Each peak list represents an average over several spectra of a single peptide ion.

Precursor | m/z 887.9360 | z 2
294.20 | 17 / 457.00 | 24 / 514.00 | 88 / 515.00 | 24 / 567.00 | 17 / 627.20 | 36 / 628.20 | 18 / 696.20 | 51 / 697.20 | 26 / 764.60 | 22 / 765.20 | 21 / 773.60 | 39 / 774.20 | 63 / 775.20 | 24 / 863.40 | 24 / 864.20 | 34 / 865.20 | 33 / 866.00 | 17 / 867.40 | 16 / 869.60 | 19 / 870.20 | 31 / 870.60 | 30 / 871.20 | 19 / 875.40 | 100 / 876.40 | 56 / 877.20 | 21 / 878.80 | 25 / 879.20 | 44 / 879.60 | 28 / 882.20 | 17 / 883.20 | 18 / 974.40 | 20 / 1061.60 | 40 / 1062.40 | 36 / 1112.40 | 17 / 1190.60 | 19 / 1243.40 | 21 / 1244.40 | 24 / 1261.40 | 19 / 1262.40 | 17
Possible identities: {"EVQNNESVTFLGYFK": "firm"}
Modifications: none
Elemental formula: C81H119N19O26
Marked peaks: 875.40 y7, 514.00 y4, 774.20 y6, 876.40 y7+i, 696.20 b6-H2O, 879.20 parent-H2O²⁺, 1061.60 y9, 773.60 y13²⁺, 627.20 y5, 879.60 parent-NH3²⁺, 515.00 y4+i, 1244.40 b11-NH3, 457.00 y3, 775.20 y6+i, 1243.40 b11-H2O, 974.40 y8, 1190.60 y10, 1261.40 b11, 883.20 b8-NH3, 628.20 y5+i, 1262.40 b11+i, 882.20 b8-H2O, 567.00 b5-H2O, 294.20 y2

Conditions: The biological source of the sample is Danio rerio. The data were collected using CID fragmentation. MS2 resolution: low (0.5 m/z tolerance).